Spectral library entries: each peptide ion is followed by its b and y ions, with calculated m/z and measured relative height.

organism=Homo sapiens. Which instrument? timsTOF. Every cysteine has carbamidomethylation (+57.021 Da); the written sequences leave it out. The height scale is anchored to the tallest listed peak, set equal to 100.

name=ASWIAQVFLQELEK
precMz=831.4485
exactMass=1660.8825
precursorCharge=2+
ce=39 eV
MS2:
756.404, 100 "b7"
657.336, 91 "b6"
646.341, 90 "y5"
1005.562, 88 "y8"
906.493, 82 "y7"
345.156, 81 "b3"
759.425, 80 "y6"
389.239, 71 "y3"
518.282, 68 "y4"
276.155, 56 "y2"
1133.620, 55 "y9"
1204.657, 42 "y10"
903.472, 41 "b8"
1503.821, 39 "y12"
529.277, 38 "b5"
458.240, 30 "b4"
1016.556, 24 "b9"
1317.741, 23 "y11"
1144.615, 16 "b10"
END

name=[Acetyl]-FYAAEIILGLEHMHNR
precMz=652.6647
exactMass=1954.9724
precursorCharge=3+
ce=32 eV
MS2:
802.422, 100 "y14++"
347.664, 97 "y5++"
557.261, 76 "y4"
993.468, 68 "y8"
497.238, 66 "y8++"
731.385, 65 "y12++"
495.224, 60 "b4"
823.363, 58 "y6"
694.320, 50 "y5"
1106.552, 48 "y9"
353.150, 48 "b2"
883.954, 47 "y15++"
610.322, 45 "y10++"
850.435, 45 "b7"
553.780, 45 "y9++"
666.864, 43 "y11++"
936.447, 41 "y7"
426.221, 36 "y3"
737.350, 33 "b6"
1219.636, 32 "y10"
289.162, 30 "y2"
424.187, 28 "b3"
624.266, 27 "b5"
766.904, 15 "y13++"
END

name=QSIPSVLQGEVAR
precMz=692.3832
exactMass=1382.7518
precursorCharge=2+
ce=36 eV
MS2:
1055.584, 100 "y10"
871.500, 73 "y8"
725.419, 61 "b7"
958.532, 59 "y9"
329.182, 56 "b3"
659.347, 53 "y6"
1138.610, 48 "b11"
426.235, 45 "b4"
531.289, 45 "y5"
772.431, 44 "y7"
1168.668, 31 "y11"
910.499, 25 "b9"
1255.700, 17 "y12"
474.267, 13 "y4"
END

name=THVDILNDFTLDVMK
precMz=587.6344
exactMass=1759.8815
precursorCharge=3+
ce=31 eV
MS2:
492.249, 100 "y4"
679.377, 52 "b6"
278.153, 50 "y2"
303.170, 47 "y5++"
968.476, 45 "y8"
338.182, 44 "b3"
853.449, 44 "y7"
635.327, 42 "b11++"
454.727, 40 "b8++"
605.333, 40 "y5"
706.380, 39 "y6"
578.785, 38 "b10++"
566.293, 33 "b5"
377.222, 33 "y3"
427.228, 32 "y7++"
239.114, 30 "b2"
453.209, 21 "b4"
908.447, 20 "b8"
1082.519, 17 "y9"
END